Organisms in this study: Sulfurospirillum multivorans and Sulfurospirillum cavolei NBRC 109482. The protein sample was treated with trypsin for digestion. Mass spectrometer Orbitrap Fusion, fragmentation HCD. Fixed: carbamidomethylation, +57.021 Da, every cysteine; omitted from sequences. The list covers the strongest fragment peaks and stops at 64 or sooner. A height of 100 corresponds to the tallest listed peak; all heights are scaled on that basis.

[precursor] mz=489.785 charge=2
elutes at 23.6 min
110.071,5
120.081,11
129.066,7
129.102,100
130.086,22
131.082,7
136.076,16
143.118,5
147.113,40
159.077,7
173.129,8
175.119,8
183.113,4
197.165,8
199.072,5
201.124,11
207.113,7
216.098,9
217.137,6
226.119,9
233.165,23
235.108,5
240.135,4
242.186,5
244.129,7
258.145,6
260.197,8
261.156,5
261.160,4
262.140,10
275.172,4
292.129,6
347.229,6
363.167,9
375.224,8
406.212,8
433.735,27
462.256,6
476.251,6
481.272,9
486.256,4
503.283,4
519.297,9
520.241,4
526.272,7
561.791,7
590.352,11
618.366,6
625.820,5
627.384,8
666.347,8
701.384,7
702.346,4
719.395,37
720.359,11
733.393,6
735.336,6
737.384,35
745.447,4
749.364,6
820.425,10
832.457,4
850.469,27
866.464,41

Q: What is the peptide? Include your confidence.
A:
1) KLAYQIDK: confident

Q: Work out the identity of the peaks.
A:
- y1-H2O, 129.10
- y1-NH3, 130.09
- immonium Y, 136.08
- y1, 147.11
- b2, 242.19
- y2-H2O, 244.13
- y2, 262.14
- internal AYQ, 363.17
- y3, 375.22
- internal LAYQ, 476.25
- p-NH3 2+, 481.27
- y4-NH3, 486.26
- y4, 503.28
- internal YQID, 520.24
- y5, 666.35
- y6-NH3, 720.36
- y6, 737.38
- b7, 832.46
- y7, 850.47
Likely interfering peptide: ASSDVLMQK [z=2] - b2 159.08, y2 275.17, y3 406.21, y4 519.30, y5 618.37, y6 733.39, y7 820.43